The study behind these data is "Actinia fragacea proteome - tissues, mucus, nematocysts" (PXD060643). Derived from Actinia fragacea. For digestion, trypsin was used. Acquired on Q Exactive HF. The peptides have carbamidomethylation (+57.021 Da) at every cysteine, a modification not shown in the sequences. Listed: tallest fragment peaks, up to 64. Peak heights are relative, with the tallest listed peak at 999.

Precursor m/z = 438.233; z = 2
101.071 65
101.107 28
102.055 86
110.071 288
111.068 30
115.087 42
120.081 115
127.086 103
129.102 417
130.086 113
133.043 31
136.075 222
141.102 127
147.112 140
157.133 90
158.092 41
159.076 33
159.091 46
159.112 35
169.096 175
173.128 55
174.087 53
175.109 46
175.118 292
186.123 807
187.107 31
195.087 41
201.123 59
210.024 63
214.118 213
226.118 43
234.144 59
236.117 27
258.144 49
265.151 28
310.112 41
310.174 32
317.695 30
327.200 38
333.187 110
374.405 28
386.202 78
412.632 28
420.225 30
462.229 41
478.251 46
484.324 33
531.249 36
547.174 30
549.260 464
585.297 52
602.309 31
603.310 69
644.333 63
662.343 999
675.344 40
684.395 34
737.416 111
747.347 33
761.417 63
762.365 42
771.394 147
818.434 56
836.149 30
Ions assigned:
y1 +R	175.12
y3 +SA	333.19
y4 +E	462.23
y5 +S	549.26
y6 +L	662.34
y7 +V	761.42
b2 +NV	214.12
b3 +L	327.20
y1-NH3	158.09
y5-H2O	531.25
y6-H2O	644.33
b3-NH3	310.17
a2	186.12
internal-SA	159.08
internal-LS-CO	173.13
internal-LS	201.12
imm(E)	102.06
Proposed peptide: NVLSESAR
Conf.: 99%
Other contenders: none close
Calculated mass: 874.4508 Da | Explained intensity: 50% | Bonds covered: 6 of 7 | Protein: ES1 protein homolog, mitochondrial-like (LOC116292009, A0A6P8HR42) | Location: 86-93 | Observed mass: 874.451 Da